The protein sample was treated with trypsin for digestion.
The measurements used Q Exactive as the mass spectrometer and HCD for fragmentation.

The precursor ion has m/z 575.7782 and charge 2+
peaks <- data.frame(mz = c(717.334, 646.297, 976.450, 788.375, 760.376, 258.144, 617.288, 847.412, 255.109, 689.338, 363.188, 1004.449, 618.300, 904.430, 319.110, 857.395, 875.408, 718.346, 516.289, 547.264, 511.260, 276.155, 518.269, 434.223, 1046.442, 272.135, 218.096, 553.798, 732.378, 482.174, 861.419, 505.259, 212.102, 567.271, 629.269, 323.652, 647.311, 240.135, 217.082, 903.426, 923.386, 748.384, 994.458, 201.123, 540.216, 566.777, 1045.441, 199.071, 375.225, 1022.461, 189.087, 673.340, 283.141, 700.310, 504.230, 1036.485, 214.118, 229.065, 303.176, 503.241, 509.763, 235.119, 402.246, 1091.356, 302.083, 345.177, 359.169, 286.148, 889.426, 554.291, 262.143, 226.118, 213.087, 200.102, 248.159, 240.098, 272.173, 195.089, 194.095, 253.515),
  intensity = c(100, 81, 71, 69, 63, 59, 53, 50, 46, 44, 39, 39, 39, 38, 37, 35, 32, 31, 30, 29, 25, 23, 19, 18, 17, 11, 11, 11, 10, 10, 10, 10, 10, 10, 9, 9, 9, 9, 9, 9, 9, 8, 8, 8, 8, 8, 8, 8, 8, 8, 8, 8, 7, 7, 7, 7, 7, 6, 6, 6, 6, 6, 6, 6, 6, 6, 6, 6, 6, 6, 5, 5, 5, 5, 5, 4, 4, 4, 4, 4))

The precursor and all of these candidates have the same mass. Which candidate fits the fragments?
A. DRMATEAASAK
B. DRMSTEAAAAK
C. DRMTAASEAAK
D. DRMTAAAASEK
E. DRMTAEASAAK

Candidate D. Count of matched b and y ions: 4 for A, 4 for B, 8 for C, 15 for D and 5 for E.

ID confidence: secure
Ions assigned: [(189.09, "int SE-CO"), (199.07, "int SE-H2O"), (214.12, "int AAA"), (217.08, "int SE"), (255.11, "b(2)-NH3"), (258.14, "y(2)-H2O"), (272.14, "b(2)"), (276.16, "y(2)"), (323.65, "b(6)++"), (345.18, "y(3)-H2O"), (359.17, "b(7)++"), (363.19, "y(3)"), (434.22, "y(4)"), (504.23, "b(4)"), (505.26, "y(5)"), (518.27, "y(10)++"), (566.78, "p-H2O++"), (567.27, "p-NH3++"), (618.30, "a(6)"), (629.27, "b(6)-NH3"), (646.30, "b(6)"), (689.34, "a(7)"), (700.31, "b(7)-NH3"), (717.33, "b(7)"), (748.38, "y(8)"), (760.38, "a(8)"), (788.38, "b(8)"), (847.41, "a(9)"), (857.40, "b(9)-H2O"), (861.42, "y(9)-H2O"), (875.41, "b(9)"), (976.45, "a(10)"), (1004.45, "b(10)")]